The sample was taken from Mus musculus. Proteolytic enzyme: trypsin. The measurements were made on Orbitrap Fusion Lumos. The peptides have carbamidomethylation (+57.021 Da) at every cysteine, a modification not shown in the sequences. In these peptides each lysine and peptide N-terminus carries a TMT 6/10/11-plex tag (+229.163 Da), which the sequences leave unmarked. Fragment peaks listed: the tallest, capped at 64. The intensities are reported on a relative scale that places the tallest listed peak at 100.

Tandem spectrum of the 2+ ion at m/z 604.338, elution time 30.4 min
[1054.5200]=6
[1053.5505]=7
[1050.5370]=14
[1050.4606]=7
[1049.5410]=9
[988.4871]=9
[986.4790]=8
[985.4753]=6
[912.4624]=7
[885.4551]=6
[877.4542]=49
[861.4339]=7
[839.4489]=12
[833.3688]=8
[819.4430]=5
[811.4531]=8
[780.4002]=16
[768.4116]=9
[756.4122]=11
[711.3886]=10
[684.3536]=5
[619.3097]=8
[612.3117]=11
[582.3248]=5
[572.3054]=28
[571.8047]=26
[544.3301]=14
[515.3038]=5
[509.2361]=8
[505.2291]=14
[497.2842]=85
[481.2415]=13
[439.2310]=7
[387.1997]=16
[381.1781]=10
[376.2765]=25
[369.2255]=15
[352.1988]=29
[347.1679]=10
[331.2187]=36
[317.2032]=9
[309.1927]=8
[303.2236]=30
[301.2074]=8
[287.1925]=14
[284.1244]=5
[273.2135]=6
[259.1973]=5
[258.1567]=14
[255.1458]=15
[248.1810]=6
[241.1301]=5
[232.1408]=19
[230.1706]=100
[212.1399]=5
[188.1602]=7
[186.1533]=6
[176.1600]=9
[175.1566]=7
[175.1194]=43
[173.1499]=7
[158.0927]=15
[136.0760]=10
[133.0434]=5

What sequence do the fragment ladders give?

Precursor (2+) at m/z 604.338: neutral mass 1206.661 Da.

The y series goes from the C-terminus, and its starting value is water plus a proton (19.018):
y1 175.1194: +156.1016 = R
y3 369.2255: +194.1061 = a mass that would fit P + P
y(n) 497.2842: +128.0587 = possibly Q, or A + G
y(n) 612.3117: +115.0275 = a mass that would fit D
y(n) 780.4002: +168.0885 = possibly A + P
y(n) 877.4542: +97.0540 = P
The whole peptide (MH+) lies 330.21 above the last y ion, matching T with the terminal +229.16

b ladder from the N-terminus, baseline proton = 1.007:
b1 331.2187: +330.2114 = T with the terminal +229.16
b(n) 711.3886: +380.1699 = a gap, not read here
b(n) 768.4116: +57.0230 = G
b(n) 839.4489: +71.0373 = A
MH+ minus water minus the last b ion: 350.21 = a gap, not read here

Combined: TP{168.0885}{115.0275}GA{194.1061}R. These steps give only the mass of each gap.

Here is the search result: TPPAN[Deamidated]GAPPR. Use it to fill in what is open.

168.0885 Da is PA, whose residues add up to 168.090.
115.0275 Da is N[Deamidated], whose residues add up to 115.027.
194.1061 Da is PP, whose residues add up to 194.106.
The whole peptide comes to 1206.656 Da, against 1206.661 measured.

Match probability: 0.99
Assigned peaks:
158.0927 → y1-NH3
175.1194 → y1
230.1706 → intact tag
255.1458 → y2-NH3
284.1244 → internal PAN[Deamidated]
303.2236 → a1
331.2187 → b1
352.1988 → y3-NH3
369.2255 → y3
381.1781 → internal PPAN[Deamidated]
439.2310 → y9++
497.2842 → y5
509.2361 → internal PPAN[Deamidated]GA
612.3117 → y6
711.3886 → b5
768.4116 → b6
780.4002 → y8
811.4531 → a7
839.4489 → b7
877.4542 → y9